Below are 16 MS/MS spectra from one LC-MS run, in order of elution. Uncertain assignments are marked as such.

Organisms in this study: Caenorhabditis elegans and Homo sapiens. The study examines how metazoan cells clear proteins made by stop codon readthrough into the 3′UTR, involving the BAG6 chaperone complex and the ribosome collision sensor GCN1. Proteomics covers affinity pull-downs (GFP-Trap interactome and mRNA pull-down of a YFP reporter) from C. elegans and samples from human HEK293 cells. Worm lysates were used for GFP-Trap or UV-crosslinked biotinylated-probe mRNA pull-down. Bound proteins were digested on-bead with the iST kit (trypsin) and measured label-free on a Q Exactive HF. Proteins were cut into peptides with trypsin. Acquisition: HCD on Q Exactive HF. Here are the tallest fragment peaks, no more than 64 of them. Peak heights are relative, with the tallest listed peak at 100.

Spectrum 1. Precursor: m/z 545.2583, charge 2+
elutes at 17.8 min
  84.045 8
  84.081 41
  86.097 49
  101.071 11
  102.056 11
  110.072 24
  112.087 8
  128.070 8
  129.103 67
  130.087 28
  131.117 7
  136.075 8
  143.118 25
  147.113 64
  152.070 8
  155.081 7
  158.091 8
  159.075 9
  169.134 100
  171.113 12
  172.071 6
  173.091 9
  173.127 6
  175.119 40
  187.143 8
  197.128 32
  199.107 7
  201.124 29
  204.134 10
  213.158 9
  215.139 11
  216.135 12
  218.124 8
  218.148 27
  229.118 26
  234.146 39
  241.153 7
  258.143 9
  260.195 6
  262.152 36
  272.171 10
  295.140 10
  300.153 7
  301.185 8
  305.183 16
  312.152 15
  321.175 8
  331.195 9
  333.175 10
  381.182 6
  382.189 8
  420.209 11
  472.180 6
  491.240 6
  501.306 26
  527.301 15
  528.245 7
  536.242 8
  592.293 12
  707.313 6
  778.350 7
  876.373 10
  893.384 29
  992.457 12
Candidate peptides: {"PVDADTASDAK": "99%"}
Molecular formula: C44H72N12O20 | Theoretical neutral mass: 1088.4986 Da | Protein: 32 kDa GBP (lec-2, Q20684) | Position in protein: 29-39 | Organism: Caenorhabditis elegans
Identified fragments:
147.113 y1
218.148 y2
333.175 y3
420.209 y4
491.240 y5
592.293 y6
707.313 y7
778.350 y8
893.384 y9
992.457 y10
197.128 b2
312.152 b3
129.103 y1-H2O
130.087 y1-NH3
201.124 y2-NH3
876.373 y9-NH3
169.134 a2
536.242 prec-H2O++
84.081 immonium K-NH3

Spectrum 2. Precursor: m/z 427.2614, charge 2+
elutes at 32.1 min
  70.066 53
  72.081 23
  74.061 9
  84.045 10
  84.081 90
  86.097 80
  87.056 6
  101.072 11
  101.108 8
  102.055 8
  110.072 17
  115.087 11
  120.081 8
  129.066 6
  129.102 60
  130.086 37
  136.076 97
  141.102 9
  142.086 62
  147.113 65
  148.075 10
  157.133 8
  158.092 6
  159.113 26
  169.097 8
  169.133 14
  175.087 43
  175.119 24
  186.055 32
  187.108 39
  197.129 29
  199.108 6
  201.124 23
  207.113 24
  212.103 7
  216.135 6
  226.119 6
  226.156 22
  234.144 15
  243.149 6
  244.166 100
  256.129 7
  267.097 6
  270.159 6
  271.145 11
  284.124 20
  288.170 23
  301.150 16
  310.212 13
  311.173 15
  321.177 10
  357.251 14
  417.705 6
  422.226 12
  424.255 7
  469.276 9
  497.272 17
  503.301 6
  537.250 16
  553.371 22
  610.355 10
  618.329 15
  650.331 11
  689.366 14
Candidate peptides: {"K[+58.0055]NPVLPK": "60%"}
Identified fragments:
147.113 y1
244.166 y2
357.251 y3
553.371 y5
301.150 b2
497.272 b4
610.355 b5
129.102 y1-H2O
130.086 y1-NH3
226.156 y2-H2O
284.124 b2-NH3
159.113 a1
469.276 a4
310.212 internal-PVL
311.173 internal-NPV
424.255 internal-NPVL
70.066 immonium P
72.081 immonium V
84.081 immonium K-NH3
86.097 immonium L/I
87.056 immonium N
101.108 immonium K

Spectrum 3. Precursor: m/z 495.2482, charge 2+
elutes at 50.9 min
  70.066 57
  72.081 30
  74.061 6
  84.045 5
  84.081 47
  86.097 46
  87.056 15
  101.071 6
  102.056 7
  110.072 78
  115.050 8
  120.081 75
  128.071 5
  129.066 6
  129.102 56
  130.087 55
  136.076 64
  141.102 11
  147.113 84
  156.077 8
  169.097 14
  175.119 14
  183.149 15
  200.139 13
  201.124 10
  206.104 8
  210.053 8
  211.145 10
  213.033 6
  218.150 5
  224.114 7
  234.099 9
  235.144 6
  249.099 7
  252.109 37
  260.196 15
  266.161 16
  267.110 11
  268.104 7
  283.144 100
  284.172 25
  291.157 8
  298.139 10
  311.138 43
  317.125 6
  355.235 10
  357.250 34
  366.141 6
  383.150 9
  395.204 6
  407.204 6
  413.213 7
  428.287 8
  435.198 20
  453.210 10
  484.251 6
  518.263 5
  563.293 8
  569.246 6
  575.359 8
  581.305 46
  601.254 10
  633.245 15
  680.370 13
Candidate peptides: {"GGHM[+31.9898]FAPLK": "90%"}
Molecular formula: C44H68N12O12S | Theoretical neutral mass: 988.4800 Da | Protein: Large ribosomal subunit protein uL4 (rpl-4, O02056) | Position in protein: 97-105 | Organism: Caenorhabditis elegans
Identified fragments:
147.113 y1
260.196 y2
357.250 y3
428.287 y4
575.359 y5
115.050 b2
252.109 b3
633.245 b6
317.125 b6++
129.102 y1-H2O
130.087 y1-NH3
234.099 b3-H2O
87.056 a2
224.114 a3
141.102 internal-AP-CO
169.097 internal-AP
183.149 internal-PL-CO
211.145 internal-PL
70.066 immonium P
84.081 immonium K-NH3
86.097 immonium L/I
110.072 immonium H
120.081 immonium F

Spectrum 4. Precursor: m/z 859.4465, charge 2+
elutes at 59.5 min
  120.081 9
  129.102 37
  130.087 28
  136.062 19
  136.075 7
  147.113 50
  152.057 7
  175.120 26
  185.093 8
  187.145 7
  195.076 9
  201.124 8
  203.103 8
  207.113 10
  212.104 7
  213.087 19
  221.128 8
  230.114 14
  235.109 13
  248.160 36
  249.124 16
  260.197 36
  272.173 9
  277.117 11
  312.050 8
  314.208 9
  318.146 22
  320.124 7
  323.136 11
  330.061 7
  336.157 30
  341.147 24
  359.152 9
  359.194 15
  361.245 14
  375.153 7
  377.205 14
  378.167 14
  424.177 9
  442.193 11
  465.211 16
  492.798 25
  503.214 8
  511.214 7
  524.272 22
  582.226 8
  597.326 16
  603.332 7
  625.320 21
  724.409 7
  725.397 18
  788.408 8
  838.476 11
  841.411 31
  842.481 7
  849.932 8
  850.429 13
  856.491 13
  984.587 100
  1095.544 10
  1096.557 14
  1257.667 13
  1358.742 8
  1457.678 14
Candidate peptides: {"ETQTSADPGRETALLK picked at isotope +1": "85%"}
Molecular formula: C71H121N21O28 | Theoretical neutral mass: 1715.8690 Da | Protein: Zasp-like motif domain-containing protein (pqn-22, H2KZA3) | Position in protein: 1112-1127 | Organism: Caenorhabditis elegans
Identified fragments:
147.113 y1
260.197 y2
984.587 y9
492.798 y9++
1257.667 y12
1358.742 y13
359.152 b3
1457.678 b14
129.102 y1-H2O
130.087 y1-NH3
213.087 b2-H2O
341.147 b3-H2O
442.193 b4-H2O
203.103 a2
849.932 prec-H2O++
850.429 prec-NH3++
375.153 internal-TSAD

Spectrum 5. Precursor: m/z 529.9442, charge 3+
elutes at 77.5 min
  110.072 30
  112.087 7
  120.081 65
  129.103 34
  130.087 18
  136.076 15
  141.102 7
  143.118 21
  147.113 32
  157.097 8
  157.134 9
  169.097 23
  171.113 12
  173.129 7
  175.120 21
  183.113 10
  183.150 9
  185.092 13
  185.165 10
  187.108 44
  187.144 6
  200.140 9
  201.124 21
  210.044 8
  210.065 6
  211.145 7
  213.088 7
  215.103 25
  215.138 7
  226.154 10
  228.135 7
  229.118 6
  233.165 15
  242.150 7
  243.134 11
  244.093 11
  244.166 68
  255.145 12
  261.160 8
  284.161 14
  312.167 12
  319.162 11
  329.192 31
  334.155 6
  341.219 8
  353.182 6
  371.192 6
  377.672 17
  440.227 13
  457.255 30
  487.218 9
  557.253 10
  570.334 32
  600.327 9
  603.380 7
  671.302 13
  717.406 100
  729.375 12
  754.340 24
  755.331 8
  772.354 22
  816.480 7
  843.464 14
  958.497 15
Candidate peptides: {"SPK[+58.0055]GENTVFLQGPR": "75%"}
Identified fragments:
175.120 y1
329.192 y3
457.255 y4
570.334 y5
717.406 y6
816.480 y7
185.092 b2
371.192 b3
557.253 b5
671.302 b6
772.354 b7
255.145 y2-NH3
312.167 y3-NH3
440.227 y4-NH3
353.182 b3-H2O
754.340 b7-H2O
755.331 b7-NH3
377.672 b7-H2O++
157.097 a2
173.129 internal-TV-CO
183.113 internal-TV-H2O
201.124 internal-TV
233.165 internal-FL-CO
242.150 internal-LQ
244.093 internal-EN
261.160 internal-FL
284.161 internal-PK[+58.0055]
487.218 internal-K[+58.0055]GEN
112.087 immonium R-NH3
120.081 immonium F

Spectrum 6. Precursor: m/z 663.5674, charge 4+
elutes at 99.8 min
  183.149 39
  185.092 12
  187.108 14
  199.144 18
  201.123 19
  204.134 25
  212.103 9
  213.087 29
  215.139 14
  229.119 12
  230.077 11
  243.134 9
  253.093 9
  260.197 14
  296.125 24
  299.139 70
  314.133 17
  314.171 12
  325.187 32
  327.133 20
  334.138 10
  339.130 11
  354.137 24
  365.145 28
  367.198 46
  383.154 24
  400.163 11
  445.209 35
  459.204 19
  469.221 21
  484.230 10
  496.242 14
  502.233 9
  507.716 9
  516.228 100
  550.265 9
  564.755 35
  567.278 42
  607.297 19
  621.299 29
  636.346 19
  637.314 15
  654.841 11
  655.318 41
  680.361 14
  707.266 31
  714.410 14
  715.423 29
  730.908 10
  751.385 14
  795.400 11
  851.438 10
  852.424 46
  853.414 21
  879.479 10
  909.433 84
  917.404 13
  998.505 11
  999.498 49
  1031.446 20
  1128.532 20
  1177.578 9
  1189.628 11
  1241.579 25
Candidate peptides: {"GGHHGNM[+15.9949]PINPLPDTSVGGDIAEYGK picked at isotope +2": "90%"}
Molecular formula: C113H173N33O39S | Theoretical neutral mass: 2648.2289 Da | Protein: Piwi domain-containing protein (csr-1, H2KZD5) | Position in protein: 898-923 | Organism: Caenorhabditis elegans
Identified fragments:
204.134 y2
367.198 y3
496.242 y4
567.278 y5
680.361 y6
909.433 y9
707.266 b7
354.137 b7++
917.404 b9
459.204 b9++
1031.446 b10
516.228 b10++
564.755 b11++
1241.579 b12
621.299 b12++
187.108 y2-NH3
507.716 b10-NH3++
185.092 internal-PD-CO
201.123 internal-DI-CO
212.103 internal-NP
213.087 internal-PD
229.119 internal-DI
230.077 internal-GGD
296.125 internal-PDT-H2O
314.133 internal-PDT
314.171 internal-IAE
325.187 internal-PIN

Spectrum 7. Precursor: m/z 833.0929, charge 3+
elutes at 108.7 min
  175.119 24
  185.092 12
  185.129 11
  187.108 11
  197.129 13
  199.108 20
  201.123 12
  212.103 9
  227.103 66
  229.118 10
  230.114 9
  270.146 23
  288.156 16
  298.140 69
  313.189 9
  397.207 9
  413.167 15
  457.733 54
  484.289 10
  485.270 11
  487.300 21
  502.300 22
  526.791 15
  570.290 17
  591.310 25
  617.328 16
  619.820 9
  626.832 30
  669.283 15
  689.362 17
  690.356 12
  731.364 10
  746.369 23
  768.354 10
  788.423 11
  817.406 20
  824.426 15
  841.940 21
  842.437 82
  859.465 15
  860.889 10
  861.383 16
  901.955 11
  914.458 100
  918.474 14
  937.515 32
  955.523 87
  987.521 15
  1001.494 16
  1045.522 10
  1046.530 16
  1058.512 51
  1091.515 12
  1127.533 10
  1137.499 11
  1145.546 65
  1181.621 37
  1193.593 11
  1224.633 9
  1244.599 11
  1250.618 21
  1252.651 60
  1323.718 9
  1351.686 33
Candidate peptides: {"SSLFLQHPVFN[+0.9840]THQSEQQLVR picked at isotope +1": "45%", "SSLFLQ[+0.9840]HPVFNTHQSEQQLVR picked at isotope +1": "10%"}
Identified fragments for the first candidate:
175.119 y1
859.465 y7
987.521 y8
288.156 b3
901.955 y15-H2O++
270.146 b3-H2O
746.369 b13-H2O++

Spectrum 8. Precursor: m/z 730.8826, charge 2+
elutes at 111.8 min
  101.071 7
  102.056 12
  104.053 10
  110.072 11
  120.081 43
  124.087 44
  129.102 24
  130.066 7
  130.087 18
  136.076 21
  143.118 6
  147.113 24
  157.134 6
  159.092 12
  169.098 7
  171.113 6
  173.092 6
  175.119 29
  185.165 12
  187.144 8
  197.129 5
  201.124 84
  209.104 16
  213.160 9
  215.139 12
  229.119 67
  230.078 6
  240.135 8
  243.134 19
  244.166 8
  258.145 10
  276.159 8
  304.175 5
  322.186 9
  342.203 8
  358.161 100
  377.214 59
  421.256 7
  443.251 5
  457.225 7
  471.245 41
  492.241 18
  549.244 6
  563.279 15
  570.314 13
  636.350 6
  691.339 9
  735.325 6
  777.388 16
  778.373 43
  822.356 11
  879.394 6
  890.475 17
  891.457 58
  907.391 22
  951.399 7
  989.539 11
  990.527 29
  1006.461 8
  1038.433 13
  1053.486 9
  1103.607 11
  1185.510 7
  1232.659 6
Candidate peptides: {"DIELVISQAN[+0.9840]TTR": "99%"}
Molecular formula: C61H105N17O24 | Theoretical neutral mass: 1459.7518 Da | Protein: Nascent polypeptide-associated complex subunit alpha (icd-2, Q86S66) | Position in protein: 160-172 | Organism: Caenorhabditis elegans
Identified fragments:
175.119 y1
377.214 y3
492.241 y4
563.279 y5
691.339 y6
778.373 y7
891.457 y8
990.527 y9
1103.607 y10
1232.659 y11
229.119 b2
358.161 b3
471.245 b4
570.314 b5
201.124 a2
443.251 a4
185.165 internal-LV-CO
213.160 internal-LV
215.139 internal-IE-CO
243.134 internal-IE
342.203 internal-ELV
101.071 immonium Q
102.056 immonium E

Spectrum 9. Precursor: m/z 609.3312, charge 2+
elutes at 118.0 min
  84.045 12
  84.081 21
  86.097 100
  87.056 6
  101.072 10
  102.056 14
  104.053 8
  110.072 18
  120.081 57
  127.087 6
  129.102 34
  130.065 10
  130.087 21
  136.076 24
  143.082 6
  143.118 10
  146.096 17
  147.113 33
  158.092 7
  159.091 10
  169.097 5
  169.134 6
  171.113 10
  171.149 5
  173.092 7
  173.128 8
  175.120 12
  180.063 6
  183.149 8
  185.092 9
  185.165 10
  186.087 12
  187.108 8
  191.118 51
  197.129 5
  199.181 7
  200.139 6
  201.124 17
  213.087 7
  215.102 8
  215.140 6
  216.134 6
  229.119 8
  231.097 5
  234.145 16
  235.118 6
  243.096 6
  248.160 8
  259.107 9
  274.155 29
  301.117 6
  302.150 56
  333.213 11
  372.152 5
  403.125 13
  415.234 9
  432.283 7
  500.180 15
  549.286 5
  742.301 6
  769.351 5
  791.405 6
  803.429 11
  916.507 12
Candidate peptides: {"[+26.0157]-FQLANADVVSK": "85%"}
Theoretical neutral mass: 1216.6452 Da | Protein: ATP synthase-coupling factor 6, mitochondrial (atp-4, O16517) | Position in protein: 62-72 | Organism: Caenorhabditis elegans
Identified fragments:
147.113 y1
234.145 y2
333.213 y3
432.283 y4
274.155 y5++
803.429 y8
916.507 y9
302.150 b2
415.234 b3
129.102 y1-H2O
130.087 y1-NH3
216.134 y2-H2O
769.351 b7-NH3
146.096 a1
158.092 internal-AN-CO
169.097 internal-VS-H2O
186.087 internal-AN
187.108 internal-VS
215.102 internal-DV
301.117 internal-NAD
372.152 internal-ANAD
84.045 immonium Q-NH3
84.081 immonium K-NH3
86.097 immonium L/I
87.056 immonium N
101.072 immonium Q
120.081 immonium F

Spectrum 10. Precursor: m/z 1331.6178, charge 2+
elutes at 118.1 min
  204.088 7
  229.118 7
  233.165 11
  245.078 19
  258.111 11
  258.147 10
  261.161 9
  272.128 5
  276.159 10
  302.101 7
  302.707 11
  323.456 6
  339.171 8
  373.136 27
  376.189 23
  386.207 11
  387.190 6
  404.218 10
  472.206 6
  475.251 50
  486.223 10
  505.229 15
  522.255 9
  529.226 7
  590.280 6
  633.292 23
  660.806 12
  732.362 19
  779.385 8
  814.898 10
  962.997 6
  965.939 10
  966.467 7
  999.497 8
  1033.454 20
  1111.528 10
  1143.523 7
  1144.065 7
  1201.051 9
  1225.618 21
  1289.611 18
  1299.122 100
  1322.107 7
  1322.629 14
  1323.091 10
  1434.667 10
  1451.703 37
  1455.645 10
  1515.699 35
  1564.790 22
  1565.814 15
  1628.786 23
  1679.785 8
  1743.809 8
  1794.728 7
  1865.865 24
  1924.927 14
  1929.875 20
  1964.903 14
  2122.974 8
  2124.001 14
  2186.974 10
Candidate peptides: {"FLDEQVGEDLPEPVRAEM[+15.9949]DAQEK picked at isotope +1": "90%"}
Molecular formula: C113H177N29O43S | Theoretical neutral mass: 2660.2276 Da | Protein: Phosphoenolpyruvate carboxykinase [GTP] (pck-2, O02286) | Position in protein: 627-649 | Organism: Caenorhabditis elegans
Identified fragments:
276.159 y2
404.218 y3
475.251 y4
590.280 y5
1289.611 y11
1515.699 y13
1628.786 y14
814.898 y14++
1743.809 y15
1929.875 y17
1143.523 y20++
1201.051 y21++
261.161 b2
376.189 b3
505.229 b4
633.292 b5
732.362 b6
1033.454 b9
1924.927 b17
2186.974 b19
258.147 y2-H2O
386.207 y3-H2O
387.190 y3-NH3
1225.618 y11-CH4SO
1564.790 y14-CH4SO
1111.528 y20-CH4SO++
233.165 a2
1299.122 prec-CH4SO++
1322.107 prec-H2O++
1322.629 prec-NH3++
229.118 internal-LD
245.078 internal-DE
258.111 internal-EQ
302.101 internal-GED
373.136 internal-DEQ
472.206 internal-DEQV
486.223 internal-LDEQ

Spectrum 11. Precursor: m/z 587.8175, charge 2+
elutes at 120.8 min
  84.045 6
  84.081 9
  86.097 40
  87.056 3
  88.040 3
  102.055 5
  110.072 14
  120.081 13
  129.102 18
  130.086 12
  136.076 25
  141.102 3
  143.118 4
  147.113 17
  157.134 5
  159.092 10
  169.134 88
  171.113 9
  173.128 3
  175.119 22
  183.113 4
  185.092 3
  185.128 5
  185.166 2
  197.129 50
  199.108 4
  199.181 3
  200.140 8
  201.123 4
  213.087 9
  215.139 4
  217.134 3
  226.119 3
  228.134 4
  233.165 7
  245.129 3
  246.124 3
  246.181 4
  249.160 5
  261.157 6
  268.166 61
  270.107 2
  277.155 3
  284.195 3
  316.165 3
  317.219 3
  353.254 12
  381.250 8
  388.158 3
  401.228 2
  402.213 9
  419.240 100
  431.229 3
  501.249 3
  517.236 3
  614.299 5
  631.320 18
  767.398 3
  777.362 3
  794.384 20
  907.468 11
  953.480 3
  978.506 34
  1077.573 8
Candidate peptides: {"PVAIYPDPFR": "99%"}
Molecular formula: C57H83N13O14 | Theoretical neutral mass: 1173.6182 Da | Protein: Glutamine synthetase (gln-3, Q9U307) | Position in protein: 86-95 | Organism: Caenorhabditis elegans
Identified fragments:
175.119 y1
419.240 y3
631.320 y5
316.165 y5++
794.384 y6
907.468 y7
978.506 y8
1077.573 y9
197.129 b2
268.166 b3
381.250 b4
401.228 y3-H2O
402.213 y3-NH3
517.236 y4-NH3
614.299 y5-NH3
777.362 y6-NH3
169.134 a2
353.254 a4
143.118 internal-VA-CO
157.134 internal-AI-CO
171.113 internal-VA
185.092 internal-PD-CO
185.128 internal-AI
213.087 internal-PD
217.134 internal-PF-CO
245.129 internal-PF
249.160 internal-IY-CO
277.155 internal-IY
284.195 internal-VAI
86.097 immonium L/I
88.040 immonium D
120.081 immonium F
136.076 immonium Y

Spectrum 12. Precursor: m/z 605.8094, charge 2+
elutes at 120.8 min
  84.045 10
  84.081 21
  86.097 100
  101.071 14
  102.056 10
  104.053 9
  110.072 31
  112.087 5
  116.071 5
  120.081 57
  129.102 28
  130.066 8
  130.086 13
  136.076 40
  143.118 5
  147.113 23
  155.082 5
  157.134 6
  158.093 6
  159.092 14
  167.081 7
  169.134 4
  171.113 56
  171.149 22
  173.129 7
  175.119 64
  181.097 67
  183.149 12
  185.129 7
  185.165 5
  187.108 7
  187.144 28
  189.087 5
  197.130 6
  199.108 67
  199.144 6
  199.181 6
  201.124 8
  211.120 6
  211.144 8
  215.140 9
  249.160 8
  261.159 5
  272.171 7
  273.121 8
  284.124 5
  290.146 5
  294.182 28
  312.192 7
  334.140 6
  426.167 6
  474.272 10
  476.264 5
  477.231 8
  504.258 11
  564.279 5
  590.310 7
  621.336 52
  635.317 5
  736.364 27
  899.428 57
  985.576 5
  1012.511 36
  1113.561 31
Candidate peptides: {"PTIYDFAIDR": "99%"}
Molecular formula: C56H83N13O17 | Theoretical neutral mass: 1209.6030 Da | Protein: Small ribosomal subunit protein mS26 (mrps-26, Q95QS3) | Position in protein: 198-207 | Organism: Caenorhabditis elegans
Identified fragments:
175.119 y1
290.146 y2
474.272 y4
621.336 y5
736.364 y6
899.428 y7
1012.511 y8
1113.561 y9
199.108 b2
312.192 b3
158.093 y1-NH3
273.121 y2-NH3
181.097 b2-H2O
294.182 b3-H2O
171.113 a2
157.134 internal-AI-CO
185.129 internal-AI
187.144 internal-TI-CO
197.130 internal-TI-H2O
215.140 internal-TI
334.140 internal-DFA
426.167 internal-YDF
86.097 immonium L/I
112.087 immonium R-NH3
120.081 immonium F
136.076 immonium Y

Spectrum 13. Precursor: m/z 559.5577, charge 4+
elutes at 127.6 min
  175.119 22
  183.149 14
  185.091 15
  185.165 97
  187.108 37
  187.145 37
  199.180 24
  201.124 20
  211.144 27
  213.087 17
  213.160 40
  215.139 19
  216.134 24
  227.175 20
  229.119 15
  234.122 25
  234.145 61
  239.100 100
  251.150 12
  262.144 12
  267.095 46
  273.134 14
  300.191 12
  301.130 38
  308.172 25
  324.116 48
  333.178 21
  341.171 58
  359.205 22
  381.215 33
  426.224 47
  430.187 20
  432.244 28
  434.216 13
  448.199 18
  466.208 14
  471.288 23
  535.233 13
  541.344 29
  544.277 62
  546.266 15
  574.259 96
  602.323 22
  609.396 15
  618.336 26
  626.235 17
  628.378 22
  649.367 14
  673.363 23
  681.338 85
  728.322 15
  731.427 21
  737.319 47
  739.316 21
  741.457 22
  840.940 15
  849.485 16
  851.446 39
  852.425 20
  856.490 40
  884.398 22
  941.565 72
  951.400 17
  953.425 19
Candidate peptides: {"LVETLC[+57.0215]AEHQIPLIK[+58.0055]VADK": "40%"}
Identified fragments:
262.144 y2
333.178 y3
432.244 y4
618.336 y5
731.427 y6
941.565 y8
471.288 y8++
213.160 b2
185.165 a2

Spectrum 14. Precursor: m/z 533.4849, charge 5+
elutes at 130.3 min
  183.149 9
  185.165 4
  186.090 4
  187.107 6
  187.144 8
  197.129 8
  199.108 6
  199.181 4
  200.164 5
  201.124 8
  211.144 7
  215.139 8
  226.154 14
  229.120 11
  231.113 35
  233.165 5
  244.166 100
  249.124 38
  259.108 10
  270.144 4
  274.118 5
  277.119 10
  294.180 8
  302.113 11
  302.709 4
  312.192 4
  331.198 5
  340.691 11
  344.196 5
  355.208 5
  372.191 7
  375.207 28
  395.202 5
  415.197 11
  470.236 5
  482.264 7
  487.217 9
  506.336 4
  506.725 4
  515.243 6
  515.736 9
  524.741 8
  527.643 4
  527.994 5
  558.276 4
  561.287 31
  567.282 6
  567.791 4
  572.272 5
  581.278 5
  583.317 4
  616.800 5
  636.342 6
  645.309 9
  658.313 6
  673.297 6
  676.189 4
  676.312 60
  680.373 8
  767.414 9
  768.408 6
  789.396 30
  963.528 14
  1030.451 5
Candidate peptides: {"IDEHHLESSLAGVPTLPVSPLDHAK picked at isotope +1": "99%"}
Molecular formula: C118H188N32O38 | Theoretical neutral mass: 2661.3762 Da | Protein: CCCH-type zinc finger protein oma-1 (oma-1, G5EC86) | Position in protein: 11-35 | Organism: Caenorhabditis elegans
Identified fragments:
355.208 y3
470.236 y4
583.317 y5
680.373 y6
340.691 y6++
767.414 y7
963.528 y9
482.264 y9++
229.120 b2
249.124 b6+++
524.741 b9++
581.278 b10++
616.800 b11++
645.309 b12++
567.282 b16+++
375.207 y7-H2O++
1030.451 b9-H2O
515.736 b9-H2O++
572.272 b10-H2O++
201.124 a2
294.180 internal-PTL-H2O
312.192 internal-PTL

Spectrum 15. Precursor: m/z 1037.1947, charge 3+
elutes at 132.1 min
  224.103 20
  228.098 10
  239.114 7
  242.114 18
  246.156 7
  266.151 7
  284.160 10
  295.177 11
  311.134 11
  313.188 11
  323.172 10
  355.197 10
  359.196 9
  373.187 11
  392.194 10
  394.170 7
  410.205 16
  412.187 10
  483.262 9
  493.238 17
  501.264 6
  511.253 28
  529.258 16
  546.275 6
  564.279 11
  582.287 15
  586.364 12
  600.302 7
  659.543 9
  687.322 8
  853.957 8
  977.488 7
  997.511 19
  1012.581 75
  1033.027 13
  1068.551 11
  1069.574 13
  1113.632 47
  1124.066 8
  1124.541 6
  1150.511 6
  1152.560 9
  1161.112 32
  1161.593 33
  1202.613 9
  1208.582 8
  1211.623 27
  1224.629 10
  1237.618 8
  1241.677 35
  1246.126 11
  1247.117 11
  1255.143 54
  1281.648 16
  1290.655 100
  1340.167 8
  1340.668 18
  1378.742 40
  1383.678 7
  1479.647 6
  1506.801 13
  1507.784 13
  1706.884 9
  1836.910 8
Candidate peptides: {"TSGPSVASTGQAASAESLQHQTPSLENLLAR picked at isotope +1": "99%"}
Molecular formula: C129H214N40O49 | Theoretical neutral mass: 3107.5483 Da | Protein: E3 ubiquitin-protein ligase hecd-1 (hecd-1, V6CLA2) | Position in protein: 1610-1640 | Organism: Caenorhabditis elegans
Identified fragments:
246.156 y2
586.364 y5
1012.581 y9
1113.632 y10
1241.677 y11
1378.742 y12
1506.801 y13
853.957 y15++
997.511 y18++
1033.027 y19++
1068.551 y20++
1161.112 y22++
1211.623 y23++
1255.143 y24++
1290.655 y25++
1340.167 y26++
1383.678 y27++
529.258 b6
600.302 b7
687.322 b8
1124.066 y21-NH3++
1152.560 y22-NH3++
1202.613 y23-H2O++
1246.126 y24-H2O++
1281.648 y25-H2O++
228.098 b3-H2O
412.187 b5-H2O
511.253 b6-H2O
582.287 b7-H2O
501.264 a6
224.103 internal-SGP-H2O
242.114 internal-SGP
266.151 internal-PSV-H2O
284.160 internal-PSV
355.197 internal-PSVA
1340.668 y26++ 13C

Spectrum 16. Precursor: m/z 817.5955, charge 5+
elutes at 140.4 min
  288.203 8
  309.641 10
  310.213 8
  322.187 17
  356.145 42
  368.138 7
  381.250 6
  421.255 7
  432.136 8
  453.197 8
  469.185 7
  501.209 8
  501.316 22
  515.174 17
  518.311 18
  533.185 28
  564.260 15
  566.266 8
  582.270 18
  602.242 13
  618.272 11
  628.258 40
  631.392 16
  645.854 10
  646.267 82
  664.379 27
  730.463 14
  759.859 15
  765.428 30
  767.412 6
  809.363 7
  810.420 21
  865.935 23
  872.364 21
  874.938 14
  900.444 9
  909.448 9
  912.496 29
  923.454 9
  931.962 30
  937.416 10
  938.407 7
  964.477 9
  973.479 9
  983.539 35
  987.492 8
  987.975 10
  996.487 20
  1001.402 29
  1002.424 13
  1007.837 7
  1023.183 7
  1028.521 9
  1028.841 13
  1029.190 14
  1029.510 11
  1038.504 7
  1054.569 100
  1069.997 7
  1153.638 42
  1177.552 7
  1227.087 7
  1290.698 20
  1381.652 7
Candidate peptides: {"M[+31.9898]MHTIPEEPVLAHIVSQM[+15.9949]ENESNQHVAAFTYNVLR": "65%", "MM[+31.9898]HTIPEEPVLAHIVSQM[+15.9949]ENESNQHVAAFTYNVLR": "20%"}
Localization is not certain.
Identified fragments for the first candidate:
288.203 y2
501.316 y4
664.379 y5
765.428 y6
912.496 y7
983.539 y8
1054.569 y9
1153.638 y10
1290.698 y11
645.854 y11++
810.420 y14++
874.938 y15++
931.962 y16++
996.487 y17++
1069.997 y18++
1177.552 y20++
1227.087 y21++
1028.521 y27+++
432.136 b3
533.185 b4
646.267 b5
872.364 b7
1001.402 b8
501.209 b8++
1381.652 b12
759.859 b13++
865.935 b15++
909.448 b16++
973.479 b17++
923.454 y16-NH3++
987.975 y17-NH3++
515.174 b4-H2O
628.258 b5-H2O
900.444 b16-H2O++
964.477 b17-H2O++
618.272 a5
310.213 internal-PVL
322.187 internal-LAH
356.145 internal-PEE
381.250 internal-PVLA
421.255 internal-VLAH
453.197 internal-PEEP
518.311 internal-PVLAH
631.392 internal-PVLAHI